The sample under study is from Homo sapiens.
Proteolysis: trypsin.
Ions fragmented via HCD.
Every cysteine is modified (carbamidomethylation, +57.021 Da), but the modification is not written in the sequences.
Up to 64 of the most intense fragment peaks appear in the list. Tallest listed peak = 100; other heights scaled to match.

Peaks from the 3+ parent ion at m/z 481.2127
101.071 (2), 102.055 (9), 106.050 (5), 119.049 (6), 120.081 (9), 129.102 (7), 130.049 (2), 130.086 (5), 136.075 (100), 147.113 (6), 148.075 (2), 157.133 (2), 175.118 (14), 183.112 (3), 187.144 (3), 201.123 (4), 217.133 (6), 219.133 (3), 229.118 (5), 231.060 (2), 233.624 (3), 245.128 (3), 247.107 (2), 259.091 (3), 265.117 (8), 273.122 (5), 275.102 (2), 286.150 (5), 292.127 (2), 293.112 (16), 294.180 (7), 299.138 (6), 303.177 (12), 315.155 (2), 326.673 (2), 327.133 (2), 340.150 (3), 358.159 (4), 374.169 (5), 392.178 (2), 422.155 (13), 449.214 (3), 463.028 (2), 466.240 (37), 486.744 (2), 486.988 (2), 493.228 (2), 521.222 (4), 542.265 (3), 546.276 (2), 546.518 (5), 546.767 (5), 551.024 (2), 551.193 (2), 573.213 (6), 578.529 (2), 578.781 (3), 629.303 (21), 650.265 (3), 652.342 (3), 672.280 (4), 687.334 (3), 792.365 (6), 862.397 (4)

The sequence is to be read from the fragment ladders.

The precursor m/z of 481.2127 at charge 3+ translates to a neutral mass of 1440.616 Da.

We read the y series from the C-terminus, starting from water plus a proton (19.018):
y1 175.118: +156.100 = R
y2 303.177: +128.059 = Q
y3 466.240: +163.063 = Y
y4 629.303: +163.063 = Y
y5 792.365: +163.062 = Y
Subtract the last y ion from the whole peptide (MH+): 649.26 = a stretch of undetermined residues

b series, N-terminal residue first, counted from a proton (1.007):
b2 293.112: +292.105 = a gap, perhaps E + Y
b3 422.155: +129.043 = E
b4 521.222: +99.067 = V
b5 650.265: +129.043 = E

The steps fix [gap 292.105]EVEYYYQR, where a mass stands for residues that they leave open.

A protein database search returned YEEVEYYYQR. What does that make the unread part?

YE accounts for the 292.105 gap (calc. 292.106).
Calculated mass 1440.620 Da; observed 1440.616 Da.

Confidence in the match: confident, 99%
Matched peaks: 175.118: y1, 303.177: y2, 466.240: y3, 233.624: y3++, 629.303: y4, 315.155: y4++, 792.365: y5, 293.112: b2, 422.155: b3, 521.222: b4, 650.265: b5, 286.150: y2-NH3, 449.214: y3-NH3, 275.102: b2-H2O, 265.117: a2, 493.228: a4, 201.123: int. EV-CO, 229.118: int. EV, 259.091: int. EE, 292.127: int. YQ, 299.138: int. YY-CO, 327.133: int. YY, 340.150: int. EEV-H2O, 358.159: int. EEV, 374.169: int. VEY-H2O, 392.178: int. VEY, 101.071: imm. Q, 102.055: imm. E, 136.075: imm. Y